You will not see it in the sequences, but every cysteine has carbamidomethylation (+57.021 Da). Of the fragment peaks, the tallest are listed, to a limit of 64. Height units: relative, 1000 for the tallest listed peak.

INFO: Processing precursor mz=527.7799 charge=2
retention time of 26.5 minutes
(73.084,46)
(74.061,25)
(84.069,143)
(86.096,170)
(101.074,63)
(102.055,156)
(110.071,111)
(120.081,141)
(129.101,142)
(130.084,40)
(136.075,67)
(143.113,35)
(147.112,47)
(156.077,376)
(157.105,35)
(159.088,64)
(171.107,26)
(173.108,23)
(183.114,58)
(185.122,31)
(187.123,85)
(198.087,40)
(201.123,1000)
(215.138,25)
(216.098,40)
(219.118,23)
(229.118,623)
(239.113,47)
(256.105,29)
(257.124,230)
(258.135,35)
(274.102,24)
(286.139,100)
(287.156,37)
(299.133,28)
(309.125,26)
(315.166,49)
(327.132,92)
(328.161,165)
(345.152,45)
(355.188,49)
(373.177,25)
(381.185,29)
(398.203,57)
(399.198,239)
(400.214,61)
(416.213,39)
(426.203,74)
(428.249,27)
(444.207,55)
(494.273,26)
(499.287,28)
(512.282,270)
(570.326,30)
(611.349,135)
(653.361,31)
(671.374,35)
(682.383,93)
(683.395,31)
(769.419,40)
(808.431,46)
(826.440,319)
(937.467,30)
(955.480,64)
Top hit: VEGSAVLAATH
Confidence: 0.99
Modified residues: none | Error: -0.2 ppm | Explained intensity: 71% | Bonds covered: 10 of 10 | Observed mass: 1053.545 Da
Explained peaks: 156.077: y1 +H, 257.124: y2 +T, 328.161: y3 +A, 399.198: y4 +A, 512.282: y5 +L, 611.349: y6 +V, 682.383: y7 +A, 769.419: y8 +S, 826.440: y9 +G, 955.480: y10 +E, 229.118: b2 +VE, 286.139: b3 +G, 444.207: b5 +SA, 239.113: y2-H2O, 381.185: y4-H2O, 494.273: y5-H2O, 808.431: y9-H2O, 937.467: y10-H2O, 201.123: a2, 416.213: a5, 198.087: int(GSA-H2O), 216.098: int(GSA), 274.102: int(EGS), 315.166: int(GSAV), 74.061: imm. T, 86.096: imm. L/I, 102.055: imm. E, 110.071: imm. H

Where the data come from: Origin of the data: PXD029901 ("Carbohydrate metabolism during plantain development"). Sample source (organism): Musa AAB Group. The sample: material: fruit pulp; extract: phenol extraction, ammonium acetate precipitation, tryptic digest. Peptides were produced with trypsin as the protease. Measurements were performed with Q Exactive as the instrument.